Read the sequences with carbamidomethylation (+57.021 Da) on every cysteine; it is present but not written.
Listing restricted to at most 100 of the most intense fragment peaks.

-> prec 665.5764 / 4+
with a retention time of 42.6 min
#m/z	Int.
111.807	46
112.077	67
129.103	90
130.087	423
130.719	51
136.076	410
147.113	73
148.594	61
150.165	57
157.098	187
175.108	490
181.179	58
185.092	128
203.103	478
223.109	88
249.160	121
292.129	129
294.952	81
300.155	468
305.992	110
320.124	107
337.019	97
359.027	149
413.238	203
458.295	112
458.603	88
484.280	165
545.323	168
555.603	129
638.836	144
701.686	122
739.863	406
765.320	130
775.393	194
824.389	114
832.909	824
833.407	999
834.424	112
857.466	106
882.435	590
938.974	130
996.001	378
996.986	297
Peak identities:
y1 +K: 147.113
y4 +PTL: 458.295
y5 +S: 545.323
y11^2+: 638.836
y13^2+ +SD: 739.863
y14^2+ +W: 832.909
y14^3+: 555.603
y15^2+ +V: 882.435
y16^2+ +L: 938.974
y17^2+ +N: 996.001
b2 +TT: 203.103
y1-18: 129.103
y1-17: 130.087
y14-17^2+: 824.389
b2-18: 185.092
a2: 175.108
internal YQ: 292.129
immonium Y: 136.076
y14^2+ isotope: 833.407
Candidates:
1. TTSSYQNLVWSDHSQELHSPTLK with an M+1 precursor | 90%
Share of listed intensity explained: 66%; Observed mass: 2658.276 Da (M+1 peak)

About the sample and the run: Sample origin: Homo sapiens. The proteins underwent trypsin digestion. Fragmented by HCD.